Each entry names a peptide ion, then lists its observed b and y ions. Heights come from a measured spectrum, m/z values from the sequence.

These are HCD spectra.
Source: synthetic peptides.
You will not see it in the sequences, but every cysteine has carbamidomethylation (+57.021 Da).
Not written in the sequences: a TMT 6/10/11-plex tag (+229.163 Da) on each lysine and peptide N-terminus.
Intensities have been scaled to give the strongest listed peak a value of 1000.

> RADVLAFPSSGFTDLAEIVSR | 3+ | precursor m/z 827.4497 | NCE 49
[175.119 200] (y1);
[193.639 30] (b1++);
[262.151 60] (y2);
[286.671 1000] (b3++);
[336.206 140] (b4++);
[361.219 50] (y3);
[386.271 90] (b1);
[392.748 150] (b5++);
[428.266 80] (b6++);
[457.308 40] (b2);
[474.303 90] (y4);
[501.800 20] (b7++);
[572.335 460] (b3);
[603.346 30] (y5);
[671.404 160] (b4);
[674.383 50] (y6);
[784.488 160] (b5);
[787.467 130] (y7);
[855.525 110] (b6);
[902.494 30] (y8);
[1002.593 30] (b7);
[1003.542 40] (y9);
[1207.632 10] (y11);
[1294.664 10] (y12);
[1381.696 10] (y13)

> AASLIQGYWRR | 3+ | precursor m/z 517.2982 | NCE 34
[175.119 400] (y1);
[259.153 20] (y3++);
[301.207 50] (b1);
[331.220 30] (y2);
[340.685 30] (y4++);
[369.196 80] (y5++);
[372.244 60] (b2);
[433.225 80] (y6++);
[459.276 440] (b3);
[489.767 50] (y7++);
[572.361 1000] (b4);
[589.825 40] (y9++);
[625.344 100] (y10++);
[680.363 40] (y4);
[685.445 320] (b5);
[688.388 290] (b10++);
[737.384 110] (y5);
[813.503 40] (b6);
[865.443 70] (y6);
[870.525 50] (b7);
[1033.588 20] (b8)

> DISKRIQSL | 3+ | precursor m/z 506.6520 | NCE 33
[219.134 333] (y2);
[345.197 500] (b1);
[451.789 167] (b4++);
[530.837 167] (y7++);
[587.379 1000] (y8++)

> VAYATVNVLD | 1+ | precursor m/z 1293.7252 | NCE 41
[329.239 740] (b1);
[400.276 1000] (b2);
[563.339 820] (b3);
[634.376 650] (b4);
[735.424 370] (b5);
[834.492 60] (b6);
[948.535 120] (b7)

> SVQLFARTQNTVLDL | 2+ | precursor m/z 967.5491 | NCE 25
[317.202 30] (b1);
[360.213 10] (y3);
[416.271 50] (b2);
[544.329 40] (b3);
[657.413 50] (b4);
[687.888 30] (b10++);
[738.412 120] (b11++);
[787.946 300] (b12++);
[804.482 30] (b5);
[844.488 390] (b13++);
[875.519 20] (b6);
[902.002 1000] (b14++);
[1031.620 10] (b7);
[1059.579 10] (y9);
[1130.616 20] (y10);
[1260.726 10] (b9);
[1277.685 30] (y11);
[1374.769 10] (b10);
[1390.769 10] (y12);
[1518.828 10] (y13)

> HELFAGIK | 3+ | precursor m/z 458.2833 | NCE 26
[245.184 60] (y2++);
[248.639 150] (b2++);
[273.694 10] (y3++);
[305.182 480] (b3++);
[309.213 30] (y4++);
[367.229 100] (b1);
[376.276 870] (y1);
[378.716 440] (b4++);
[382.747 20] (y5++);
[414.234 190] (b5++);
[442.745 190] (b6++);
[489.360 210] (y2);
[496.272 410] (b2);
[546.381 1000] (y3);
[609.356 700] (b3);
[617.418 540] (y4);
[756.424 200] (b4);
[764.487 130] (y5);
[827.461 60] (b5);
[884.483 170] (b6)

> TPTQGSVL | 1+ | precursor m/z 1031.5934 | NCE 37
[231.170 20] (y2);
[331.218 1000] (b1);
[428.271 20] (b2);
[503.282 30] (y5);
[529.318 190] (b3);
[604.330 10] (y6);
[657.377 170] (b4);
[701.383 90] (y7);
[714.398 140] (b5);
[801.430 210] (b6);
[900.499 50] (b7)

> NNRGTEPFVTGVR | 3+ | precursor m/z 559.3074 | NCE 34
[175.119 450] (y1);
[274.187 20] (y2);
[307.682 220] (b3++);
[331.209 80] (y3);
[336.193 30] (b4++);
[344.213 40] (b1);
[386.717 70] (b5++);
[388.227 210] (y7++);
[432.257 220] (y4);
[451.238 1000] (b6++);
[458.256 40] (b2);
[499.764 90] (b7++);
[531.325 210] (y5);
[573.299 430] (b8++);
[622.833 280] (b9++);
[673.357 190] (b10++);
[678.393 140] (y6);
[701.867 580] (b11++);
[751.402 270] (b12++);
[775.446 800] (y7);
[901.469 30] (b6);
[904.489 40] (y8);
[1005.536 30] (y9);
[1062.558 90] (y10)

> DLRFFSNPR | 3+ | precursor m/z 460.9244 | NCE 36
[175.119 230] (y1);
[272.172 130] (y2);
[307.695 120] (b3++);
[345.197 700] (b1);
[381.229 30] (b4++);
[386.215 50] (y3);
[454.763 20] (b5++);
[458.281 100] (b2);
[462.246 30] (y7++);
[473.247 300] (y4);
[498.279 70] (b6++);
[518.788 1000] (y8++);
[555.301 240] (b7++);
[603.827 20] (b8++);
[620.315 210] (y5);
[767.383 250] (y6)

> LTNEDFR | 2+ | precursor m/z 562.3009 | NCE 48
[175.119 620] (y1);
[322.187 1000] (y2);
[343.254 210] (b1);
[437.214 30] (y3);
[444.302 100] (b2);
[558.345 120] (b3);
[687.387 50] (b4);
[781.348 20] (y6);
[802.414 50] (b5)